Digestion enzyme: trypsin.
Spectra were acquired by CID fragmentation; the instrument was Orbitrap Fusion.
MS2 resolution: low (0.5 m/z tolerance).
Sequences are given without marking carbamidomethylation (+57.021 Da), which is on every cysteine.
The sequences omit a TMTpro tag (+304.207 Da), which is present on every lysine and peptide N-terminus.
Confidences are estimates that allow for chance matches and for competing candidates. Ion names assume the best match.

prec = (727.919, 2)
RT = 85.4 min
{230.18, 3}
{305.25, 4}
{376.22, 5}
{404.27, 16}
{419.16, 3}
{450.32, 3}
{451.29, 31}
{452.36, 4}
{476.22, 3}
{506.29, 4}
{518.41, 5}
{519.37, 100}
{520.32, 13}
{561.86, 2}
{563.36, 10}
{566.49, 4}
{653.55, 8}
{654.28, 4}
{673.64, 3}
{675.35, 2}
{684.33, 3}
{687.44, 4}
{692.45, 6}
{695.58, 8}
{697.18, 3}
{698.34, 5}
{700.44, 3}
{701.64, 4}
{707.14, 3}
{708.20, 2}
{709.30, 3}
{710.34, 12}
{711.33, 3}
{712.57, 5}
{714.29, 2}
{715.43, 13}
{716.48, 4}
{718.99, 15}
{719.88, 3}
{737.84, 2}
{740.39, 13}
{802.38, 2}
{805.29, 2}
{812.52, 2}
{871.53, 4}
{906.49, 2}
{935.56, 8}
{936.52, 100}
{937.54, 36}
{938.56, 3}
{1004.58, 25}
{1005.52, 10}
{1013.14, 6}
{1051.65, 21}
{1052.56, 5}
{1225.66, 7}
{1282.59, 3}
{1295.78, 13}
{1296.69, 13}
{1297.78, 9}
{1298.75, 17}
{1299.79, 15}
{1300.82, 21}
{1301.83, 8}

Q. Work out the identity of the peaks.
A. 451.29 y1 | 566.49 y2 | 740.39 y4 | 936.52 y6 | 1051.65 y7 | 404.27 b1 | 519.37 b2 | 715.43 b4 | 802.38 b5 | 1004.58 b7 | 871.53 b6-H2O | 376.22 a1 | 687.44 a4 | 718.99 precursor-H2O++ | 452.36 y1 iso1 | 520.32 b2 iso1 | 716.48 b4 iso1 | 937.54 y6 iso1 | 1005.52 b7 iso1 | 1052.56 y7 iso1

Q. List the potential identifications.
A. VDPVSSDK
Est. probability: 99%

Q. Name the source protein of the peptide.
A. G protein-regulated inducer of neurite outgrowth 1 (GPRIN1, Q7Z2K8), residues 241 to 248.

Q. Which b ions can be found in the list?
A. b1, b2, b4, b5 and b7.